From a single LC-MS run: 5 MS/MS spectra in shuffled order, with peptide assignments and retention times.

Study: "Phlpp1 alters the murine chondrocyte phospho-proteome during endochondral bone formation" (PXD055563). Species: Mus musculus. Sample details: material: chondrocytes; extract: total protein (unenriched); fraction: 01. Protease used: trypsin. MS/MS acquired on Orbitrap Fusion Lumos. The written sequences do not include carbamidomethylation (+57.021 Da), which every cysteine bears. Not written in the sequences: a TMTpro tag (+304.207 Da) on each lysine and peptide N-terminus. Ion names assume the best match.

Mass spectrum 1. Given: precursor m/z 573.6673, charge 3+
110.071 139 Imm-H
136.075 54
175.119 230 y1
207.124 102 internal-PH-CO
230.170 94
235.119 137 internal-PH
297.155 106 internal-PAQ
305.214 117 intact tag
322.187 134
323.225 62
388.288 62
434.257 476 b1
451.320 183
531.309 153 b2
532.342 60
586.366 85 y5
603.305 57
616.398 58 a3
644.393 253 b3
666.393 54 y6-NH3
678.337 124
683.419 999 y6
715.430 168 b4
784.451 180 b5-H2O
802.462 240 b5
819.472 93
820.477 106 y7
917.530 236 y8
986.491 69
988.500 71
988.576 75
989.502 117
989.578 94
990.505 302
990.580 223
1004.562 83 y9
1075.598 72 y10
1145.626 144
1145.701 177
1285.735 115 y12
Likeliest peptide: EPLASPHPAQLVR - 99%
RT: 60.3 min

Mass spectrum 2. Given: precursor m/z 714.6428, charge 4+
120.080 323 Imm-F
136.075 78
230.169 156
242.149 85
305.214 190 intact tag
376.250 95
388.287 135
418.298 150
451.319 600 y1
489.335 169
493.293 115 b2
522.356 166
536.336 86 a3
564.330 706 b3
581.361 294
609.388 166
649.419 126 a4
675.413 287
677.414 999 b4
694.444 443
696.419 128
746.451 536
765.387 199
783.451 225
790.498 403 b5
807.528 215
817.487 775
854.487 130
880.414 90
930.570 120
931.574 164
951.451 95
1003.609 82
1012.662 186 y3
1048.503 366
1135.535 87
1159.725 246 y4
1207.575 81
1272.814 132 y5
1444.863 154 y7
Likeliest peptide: STAIIFDDDEGDLFKEK - 99%
Likely interfering peptide: AIWAALQTQASSSAK [z=3] - 489.335 (b2), 522.356 (y2), 609.388 (y3), 675.413 (b3), 696.419 (y4), 746.451 (b4), 783.451 (y5), 817.487 (b5), 854.487 (y6), 930.570 (b6)
RT: 102.0 min

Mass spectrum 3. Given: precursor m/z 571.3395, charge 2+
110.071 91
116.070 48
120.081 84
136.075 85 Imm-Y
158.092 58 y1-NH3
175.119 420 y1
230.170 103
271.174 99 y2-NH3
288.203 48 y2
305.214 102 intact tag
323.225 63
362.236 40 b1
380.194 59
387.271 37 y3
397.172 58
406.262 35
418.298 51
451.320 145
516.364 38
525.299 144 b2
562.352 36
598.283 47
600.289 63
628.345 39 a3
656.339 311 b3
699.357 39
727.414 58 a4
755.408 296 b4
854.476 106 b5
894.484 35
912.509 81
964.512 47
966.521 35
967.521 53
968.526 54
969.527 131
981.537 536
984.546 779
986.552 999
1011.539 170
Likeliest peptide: GYMVVLR - 99%
RT: 79.9 min

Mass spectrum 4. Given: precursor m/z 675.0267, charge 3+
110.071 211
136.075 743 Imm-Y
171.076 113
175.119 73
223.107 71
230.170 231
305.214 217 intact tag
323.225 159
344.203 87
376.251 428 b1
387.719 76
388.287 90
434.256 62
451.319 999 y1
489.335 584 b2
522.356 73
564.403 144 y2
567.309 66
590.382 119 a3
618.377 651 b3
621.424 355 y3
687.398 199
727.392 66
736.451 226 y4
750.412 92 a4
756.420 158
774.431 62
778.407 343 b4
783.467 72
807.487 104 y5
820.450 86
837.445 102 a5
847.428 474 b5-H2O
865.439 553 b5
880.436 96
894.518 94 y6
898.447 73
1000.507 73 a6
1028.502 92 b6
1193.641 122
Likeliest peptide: AIECSYTSADGLK - 99%
RT: 73.1 min

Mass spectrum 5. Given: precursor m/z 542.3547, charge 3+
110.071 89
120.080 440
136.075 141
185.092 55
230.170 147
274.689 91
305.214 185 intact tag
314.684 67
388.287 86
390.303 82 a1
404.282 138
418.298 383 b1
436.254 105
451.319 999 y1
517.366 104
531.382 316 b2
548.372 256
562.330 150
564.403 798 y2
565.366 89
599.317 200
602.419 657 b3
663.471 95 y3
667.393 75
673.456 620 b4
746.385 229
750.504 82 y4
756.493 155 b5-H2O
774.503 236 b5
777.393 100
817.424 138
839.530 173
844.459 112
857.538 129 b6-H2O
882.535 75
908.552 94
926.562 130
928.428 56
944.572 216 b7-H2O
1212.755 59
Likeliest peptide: LIAATTSVLK - 99%
RT: 99.6 min